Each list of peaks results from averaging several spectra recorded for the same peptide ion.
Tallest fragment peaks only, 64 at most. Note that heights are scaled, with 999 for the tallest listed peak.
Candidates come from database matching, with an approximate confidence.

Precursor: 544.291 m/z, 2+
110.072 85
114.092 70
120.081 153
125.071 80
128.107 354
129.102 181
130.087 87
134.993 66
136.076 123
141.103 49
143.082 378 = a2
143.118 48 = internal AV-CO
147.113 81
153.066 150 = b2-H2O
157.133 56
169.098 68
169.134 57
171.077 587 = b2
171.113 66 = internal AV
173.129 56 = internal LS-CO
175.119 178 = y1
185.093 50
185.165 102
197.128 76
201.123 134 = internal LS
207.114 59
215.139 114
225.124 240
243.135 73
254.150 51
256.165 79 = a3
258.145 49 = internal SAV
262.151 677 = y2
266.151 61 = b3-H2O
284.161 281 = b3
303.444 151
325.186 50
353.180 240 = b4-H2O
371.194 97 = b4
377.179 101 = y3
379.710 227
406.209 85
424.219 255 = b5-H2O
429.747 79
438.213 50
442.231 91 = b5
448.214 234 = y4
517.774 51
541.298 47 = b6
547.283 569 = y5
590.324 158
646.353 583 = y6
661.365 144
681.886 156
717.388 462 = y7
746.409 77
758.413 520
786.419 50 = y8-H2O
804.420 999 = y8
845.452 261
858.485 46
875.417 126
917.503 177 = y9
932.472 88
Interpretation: [Acetyl]-GALSAVVADSR, 99%
PTMs: acetylation on the N-terminus
Formula: C45H78N14O17
Share of listed intensity explained: 59%
Bonds covered: 9 of 10
Taxon: Escherichia coli
Stretches of unproven order: G1-A2

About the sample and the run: The material is from Escherichia coli. Tandem mass spectra were obtained by HCD.